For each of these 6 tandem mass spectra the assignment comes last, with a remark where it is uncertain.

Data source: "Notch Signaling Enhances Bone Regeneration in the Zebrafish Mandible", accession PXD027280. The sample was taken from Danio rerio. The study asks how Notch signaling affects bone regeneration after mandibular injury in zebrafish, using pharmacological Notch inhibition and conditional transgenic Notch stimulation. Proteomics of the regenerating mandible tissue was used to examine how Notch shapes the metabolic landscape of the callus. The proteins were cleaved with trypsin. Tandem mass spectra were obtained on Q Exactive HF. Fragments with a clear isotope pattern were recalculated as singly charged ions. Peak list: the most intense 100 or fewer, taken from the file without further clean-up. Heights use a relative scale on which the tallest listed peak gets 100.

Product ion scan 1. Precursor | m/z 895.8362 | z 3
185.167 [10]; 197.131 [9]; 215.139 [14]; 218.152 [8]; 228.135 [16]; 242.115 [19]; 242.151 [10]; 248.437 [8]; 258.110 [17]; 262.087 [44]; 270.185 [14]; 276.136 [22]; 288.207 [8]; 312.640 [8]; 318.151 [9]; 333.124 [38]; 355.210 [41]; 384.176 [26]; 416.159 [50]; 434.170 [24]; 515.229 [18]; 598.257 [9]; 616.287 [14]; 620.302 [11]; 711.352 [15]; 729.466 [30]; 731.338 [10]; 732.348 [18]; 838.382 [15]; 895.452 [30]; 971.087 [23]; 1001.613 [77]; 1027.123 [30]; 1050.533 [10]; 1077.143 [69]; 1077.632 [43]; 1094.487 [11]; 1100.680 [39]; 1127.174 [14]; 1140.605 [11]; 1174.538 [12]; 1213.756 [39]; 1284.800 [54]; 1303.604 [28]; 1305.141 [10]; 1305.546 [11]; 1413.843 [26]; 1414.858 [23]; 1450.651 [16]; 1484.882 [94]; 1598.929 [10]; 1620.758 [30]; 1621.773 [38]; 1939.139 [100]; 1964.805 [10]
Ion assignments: 1939.139 is y19; 1484.882 is y14; 1001.613 is y9; 1077.143 is y21²⁺; 1284.800 is y12; 416.159 is b4-H2O; 262.087 is b2; 1213.756 is y11; 1100.680 is y10; 333.124 is b3; 729.466 is y7; 1413.843 is y13; 434.170 is b4; 1414.858 is y13+i; 515.229 is b5-H2O; 228.135 is int. IN; 215.139 is int. TI; 616.287 is b6-H2O; 242.151 is int. GLA; 197.131 is int. TI-H2O; 288.207 is y2
Best candidate: TC(cam)ATVTIGGINIAEALVSK(cam)GLATVIR (0.70)

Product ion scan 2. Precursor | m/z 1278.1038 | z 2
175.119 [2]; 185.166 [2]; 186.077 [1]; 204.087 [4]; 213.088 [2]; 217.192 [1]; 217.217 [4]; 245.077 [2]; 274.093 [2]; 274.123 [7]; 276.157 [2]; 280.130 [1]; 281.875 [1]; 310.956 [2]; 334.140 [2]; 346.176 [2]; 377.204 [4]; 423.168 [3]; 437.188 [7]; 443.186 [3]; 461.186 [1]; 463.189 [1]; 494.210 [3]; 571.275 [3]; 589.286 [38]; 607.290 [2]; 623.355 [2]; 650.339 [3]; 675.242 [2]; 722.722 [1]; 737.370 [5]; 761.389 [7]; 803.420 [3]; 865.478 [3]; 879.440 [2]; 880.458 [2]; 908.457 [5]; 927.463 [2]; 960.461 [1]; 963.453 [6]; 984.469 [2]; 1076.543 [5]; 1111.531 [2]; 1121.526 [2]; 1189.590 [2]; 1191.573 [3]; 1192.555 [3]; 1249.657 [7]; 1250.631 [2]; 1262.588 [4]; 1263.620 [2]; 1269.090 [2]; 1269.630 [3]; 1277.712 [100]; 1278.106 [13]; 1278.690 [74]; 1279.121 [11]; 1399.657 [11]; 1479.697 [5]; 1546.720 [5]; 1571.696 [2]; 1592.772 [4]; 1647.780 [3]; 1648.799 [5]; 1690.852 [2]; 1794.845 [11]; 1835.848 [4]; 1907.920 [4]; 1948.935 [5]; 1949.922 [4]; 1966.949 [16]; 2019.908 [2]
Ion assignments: 589.286 is y5; 1966.949 is b16; 1794.845 is y15; 1399.657 is y12; 761.389 is b6; 274.123 is int. IC(cam); 963.453 is y8; 908.457 is b7; 1479.697 is b12; 1546.720 is y13; 1076.543 is y9; 1948.935 is b16-H2O; 1835.848 is b15-H2O; 1592.772 is b13; 377.204 is y3; 1907.920 is y16; 1262.588 is y11; 803.420 is y7; 571.275 is y5-H2O; 1647.780 is y14; 1191.573 is y10; 276.157 is y2; 880.458 is a7; 245.077 is int. DE; 1269.090 is precursor-H2O²⁺; 1111.531 is y18²⁺; 213.088 is int. PD; 334.140 is b3; 463.189 is b4
Best candidate: AFDEK(cam)LFTFHADIC(cam)TLPDTEK (0.70)

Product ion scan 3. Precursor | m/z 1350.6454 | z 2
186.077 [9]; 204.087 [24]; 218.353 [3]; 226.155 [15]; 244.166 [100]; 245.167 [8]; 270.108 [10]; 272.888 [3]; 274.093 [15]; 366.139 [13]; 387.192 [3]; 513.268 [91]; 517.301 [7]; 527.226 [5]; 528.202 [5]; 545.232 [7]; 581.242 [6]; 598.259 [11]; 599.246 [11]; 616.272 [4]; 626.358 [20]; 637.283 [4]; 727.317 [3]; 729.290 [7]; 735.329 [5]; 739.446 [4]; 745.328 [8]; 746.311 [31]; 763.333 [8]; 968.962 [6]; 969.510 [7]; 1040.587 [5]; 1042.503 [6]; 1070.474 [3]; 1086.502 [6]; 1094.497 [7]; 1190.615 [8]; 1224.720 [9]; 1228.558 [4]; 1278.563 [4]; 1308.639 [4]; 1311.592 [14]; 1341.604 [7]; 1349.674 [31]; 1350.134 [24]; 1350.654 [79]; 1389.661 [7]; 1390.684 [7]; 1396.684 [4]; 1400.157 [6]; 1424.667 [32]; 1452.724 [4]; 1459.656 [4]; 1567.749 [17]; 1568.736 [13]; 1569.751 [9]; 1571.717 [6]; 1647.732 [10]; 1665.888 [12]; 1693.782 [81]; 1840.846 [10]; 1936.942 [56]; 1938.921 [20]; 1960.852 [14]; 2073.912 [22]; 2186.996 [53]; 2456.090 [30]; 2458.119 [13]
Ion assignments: 244.166 is y2; 513.268 is y5; 1693.782 is y14-H2O; 1936.942 is y16; 2186.996 is b19; 746.311 is b8-NH3; 2456.090 is b22; 1350.134 is precursor²⁺; 2073.912 is b18; 626.358 is y6; 226.155 is y2-H2O; 1960.852 is b17; 598.259 is b7-H2O; 599.246 is b7-NH3; 270.108 is int. PGD; 763.333 is b8; 245.167 is y2+i; 745.328 is b8-H2O; 1190.615 is y10; 545.232 is b6; 1341.604 is precursor-NH3²⁺; 1042.503 is y17²⁺; 968.962 is y16²⁺; 528.202 is b6-NH3; 527.226 is b6-H2O; 1228.558 is b22²⁺; 1452.724 is y12; 616.272 is b7; 739.446 is y7
Best candidate: SNTGGQAFPQC(cam)VFDHWQILPGDPK isolated at M+1 (0.90)
Modified residues: carbamidomethylation on C11
Organism: Danio rerio

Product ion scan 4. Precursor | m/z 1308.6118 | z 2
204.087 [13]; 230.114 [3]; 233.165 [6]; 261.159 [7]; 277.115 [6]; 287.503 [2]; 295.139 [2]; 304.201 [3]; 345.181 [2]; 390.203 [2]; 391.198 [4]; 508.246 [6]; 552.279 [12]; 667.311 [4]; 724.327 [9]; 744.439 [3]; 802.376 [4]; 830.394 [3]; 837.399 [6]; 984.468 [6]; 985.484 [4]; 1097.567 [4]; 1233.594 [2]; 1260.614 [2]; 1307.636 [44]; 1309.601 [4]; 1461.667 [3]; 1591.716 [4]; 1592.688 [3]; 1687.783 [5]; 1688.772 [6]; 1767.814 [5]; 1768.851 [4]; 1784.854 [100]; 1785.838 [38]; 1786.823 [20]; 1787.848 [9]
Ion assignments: 1784.854 is y15; 552.279 is y4; 724.327 is y6; 261.159 is b2; 233.165 is a2; 1688.772 is y14+i; 984.468 is y8; 837.399 is y7; 1687.783 is y14; 1767.814 is y15-NH3; 391.198 is int. NYL; 1097.567 is y9; 667.311 is b6; 1260.614 is y10; 390.203 is b3
Best candidate: LFEYGGYPPESNYLFLGDYVDR isolated at M+2 (0.99)
Modified residues: none

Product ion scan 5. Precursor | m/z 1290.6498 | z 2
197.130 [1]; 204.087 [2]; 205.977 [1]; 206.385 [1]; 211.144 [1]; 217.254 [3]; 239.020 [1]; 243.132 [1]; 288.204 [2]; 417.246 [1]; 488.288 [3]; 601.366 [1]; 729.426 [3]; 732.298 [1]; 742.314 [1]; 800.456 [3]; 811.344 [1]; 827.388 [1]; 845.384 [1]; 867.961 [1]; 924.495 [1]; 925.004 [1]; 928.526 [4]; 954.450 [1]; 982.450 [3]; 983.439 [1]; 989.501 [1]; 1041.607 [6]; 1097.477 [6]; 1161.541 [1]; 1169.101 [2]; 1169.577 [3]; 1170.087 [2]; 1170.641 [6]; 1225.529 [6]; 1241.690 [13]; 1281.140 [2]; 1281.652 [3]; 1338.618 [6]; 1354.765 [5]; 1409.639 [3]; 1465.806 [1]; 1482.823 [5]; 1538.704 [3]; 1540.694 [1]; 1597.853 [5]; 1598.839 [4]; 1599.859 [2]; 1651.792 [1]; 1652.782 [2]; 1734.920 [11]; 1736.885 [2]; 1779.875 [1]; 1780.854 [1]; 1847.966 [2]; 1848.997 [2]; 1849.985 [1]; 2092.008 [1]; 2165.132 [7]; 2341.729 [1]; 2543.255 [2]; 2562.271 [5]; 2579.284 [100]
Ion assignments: 2579.284 is precursor; 1241.690 is y11; 1734.920 is y15; 2165.132 is y19; 1041.607 is y9; 1170.641 is y10; 1338.618 is b12; 1097.477 is b10; 1225.529 is b11; 1482.823 is y13; 1597.853 is y14; 1354.765 is y12; 928.526 is y8; 982.450 is b9; 1281.652 is precursor-NH3²⁺; 1409.639 is b13; 1538.704 is b14; 800.456 is y7; 729.426 is y6; 488.288 is y4; 288.204 is y2; 1847.966 is y16; 1281.140 is precursor-H2O²⁺; 1652.782 is b15+i; 1169.101 is y21²⁺; 867.961 is y15²⁺; 1651.792 is b15; 417.246 is y3; 601.366 is y5; 954.450 is a9; 845.384 is b8; 925.004 is y16²⁺+i; 1779.875 is b16; 924.495 is y16²⁺; 827.388 is b8-H2O; 1465.806 is y13-NH3; 2092.008 is b19; 732.298 is b7; 243.132 is b2
Best candidate: LEGDSTELHDQIAELQAQIAELR isolated at M+1 (0.99)
Modified residues: none
Organism: Danio rerio

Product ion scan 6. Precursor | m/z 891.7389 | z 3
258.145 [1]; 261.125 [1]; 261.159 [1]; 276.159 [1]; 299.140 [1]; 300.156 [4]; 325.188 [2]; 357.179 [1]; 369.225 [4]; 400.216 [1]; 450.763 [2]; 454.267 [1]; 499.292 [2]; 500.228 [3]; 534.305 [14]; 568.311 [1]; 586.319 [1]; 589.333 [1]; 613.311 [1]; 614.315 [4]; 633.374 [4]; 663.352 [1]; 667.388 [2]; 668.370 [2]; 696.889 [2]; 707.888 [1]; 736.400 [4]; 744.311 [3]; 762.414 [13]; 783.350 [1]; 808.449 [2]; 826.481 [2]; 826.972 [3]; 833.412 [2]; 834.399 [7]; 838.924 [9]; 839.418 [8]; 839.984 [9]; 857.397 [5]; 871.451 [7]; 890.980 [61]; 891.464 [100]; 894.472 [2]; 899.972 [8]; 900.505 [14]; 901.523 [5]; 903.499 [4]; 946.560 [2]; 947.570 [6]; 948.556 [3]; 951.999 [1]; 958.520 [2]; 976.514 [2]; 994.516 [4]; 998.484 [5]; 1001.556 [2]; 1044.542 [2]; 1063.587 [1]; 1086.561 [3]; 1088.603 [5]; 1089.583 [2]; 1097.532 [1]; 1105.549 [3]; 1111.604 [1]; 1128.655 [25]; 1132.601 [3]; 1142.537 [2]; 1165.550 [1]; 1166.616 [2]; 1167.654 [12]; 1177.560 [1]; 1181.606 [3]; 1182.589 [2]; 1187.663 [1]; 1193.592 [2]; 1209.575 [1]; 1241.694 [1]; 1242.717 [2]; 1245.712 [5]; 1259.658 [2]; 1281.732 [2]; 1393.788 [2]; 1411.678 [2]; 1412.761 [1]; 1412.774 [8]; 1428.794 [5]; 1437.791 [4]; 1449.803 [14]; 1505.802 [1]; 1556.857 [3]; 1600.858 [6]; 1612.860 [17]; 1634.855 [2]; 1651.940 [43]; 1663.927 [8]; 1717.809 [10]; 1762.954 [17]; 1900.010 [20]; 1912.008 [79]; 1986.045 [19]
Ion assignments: 534.305 is y4; 762.414 is y6; 633.374 is y5; 1105.549 is y9; 833.412 is b7; 976.514 is y8; 783.350 is y13²⁺
Best candidate: ALVFELC(cam)C(cam)NDDTEEDVEVPYVR isolated at M+1 (0.80)